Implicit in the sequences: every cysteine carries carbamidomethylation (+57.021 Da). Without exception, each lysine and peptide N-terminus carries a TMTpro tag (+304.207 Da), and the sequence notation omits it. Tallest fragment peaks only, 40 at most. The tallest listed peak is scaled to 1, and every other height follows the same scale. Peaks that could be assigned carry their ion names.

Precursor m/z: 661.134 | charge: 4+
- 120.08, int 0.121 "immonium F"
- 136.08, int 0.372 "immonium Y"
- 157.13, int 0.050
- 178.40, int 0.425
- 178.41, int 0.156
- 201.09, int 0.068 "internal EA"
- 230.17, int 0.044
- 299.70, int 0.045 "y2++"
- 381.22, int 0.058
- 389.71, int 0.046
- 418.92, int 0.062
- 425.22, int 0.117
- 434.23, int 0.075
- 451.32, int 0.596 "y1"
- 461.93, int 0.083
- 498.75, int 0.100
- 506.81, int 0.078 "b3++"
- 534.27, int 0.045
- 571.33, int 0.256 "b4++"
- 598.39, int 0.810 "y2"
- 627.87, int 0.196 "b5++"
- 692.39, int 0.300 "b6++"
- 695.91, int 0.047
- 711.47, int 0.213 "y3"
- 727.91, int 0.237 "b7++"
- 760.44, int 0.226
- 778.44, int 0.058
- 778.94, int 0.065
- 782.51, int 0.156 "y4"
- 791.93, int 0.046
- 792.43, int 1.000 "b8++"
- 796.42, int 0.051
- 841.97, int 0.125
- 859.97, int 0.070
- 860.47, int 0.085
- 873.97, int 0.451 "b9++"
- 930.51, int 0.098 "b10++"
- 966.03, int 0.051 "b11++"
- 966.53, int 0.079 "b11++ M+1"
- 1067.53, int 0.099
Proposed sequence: M[Oxidation]KQELEAEYLAIFK, 0.99
Elemental formula: C103[13C]21H200N20[15N]6O33S; Monoisotopic mass: 2640.5018 Da; Intensity explained: 71%; Precursor neutral mass: 2640.507 Da; Order taken from the database: M1-Q3

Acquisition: The sample was obtained from Homo sapiens. The protease used was trypsin. The instrument was Orbitrap Fusion Lumos, and the fragmentation method was HCD.